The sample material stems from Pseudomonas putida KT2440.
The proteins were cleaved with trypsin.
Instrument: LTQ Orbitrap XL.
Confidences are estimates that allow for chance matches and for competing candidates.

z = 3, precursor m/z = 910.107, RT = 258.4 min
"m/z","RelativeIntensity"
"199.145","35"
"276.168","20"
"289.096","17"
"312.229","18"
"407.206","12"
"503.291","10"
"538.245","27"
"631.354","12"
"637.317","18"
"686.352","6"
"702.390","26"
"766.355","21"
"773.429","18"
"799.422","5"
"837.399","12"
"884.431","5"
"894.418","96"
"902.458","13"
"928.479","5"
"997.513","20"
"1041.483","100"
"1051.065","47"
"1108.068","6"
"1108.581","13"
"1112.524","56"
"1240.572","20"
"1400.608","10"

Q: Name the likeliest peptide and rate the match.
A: VVIATDDTSILEAC[Carbamidomethyl]QAFGAEVMMTR - 0.99

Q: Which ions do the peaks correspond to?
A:
199.145: b2
276.168: y2
289.096: internal C[Carbamidomethyl]Q
312.229: b3
407.206: y3
538.245: y4
637.317: y5
766.355: y6
837.399: y7
884.431: b9-H2O
894.418: y8
902.458: b9
997.513: b10-H2O
1041.483: y9
1112.524: y10
1240.572: y11
1400.608: y12

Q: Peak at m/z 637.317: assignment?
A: m/z 637.317 is due to y5, that is, the last 5 residues (VMMTR), charge 1+.

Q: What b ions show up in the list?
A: b2, b3 and b9.

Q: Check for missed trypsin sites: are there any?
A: Zero.

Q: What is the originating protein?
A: 3-deoxy-manno-octulosonate cytidylyltransferase (kdsB, Q88LM7), residues 47 to 71.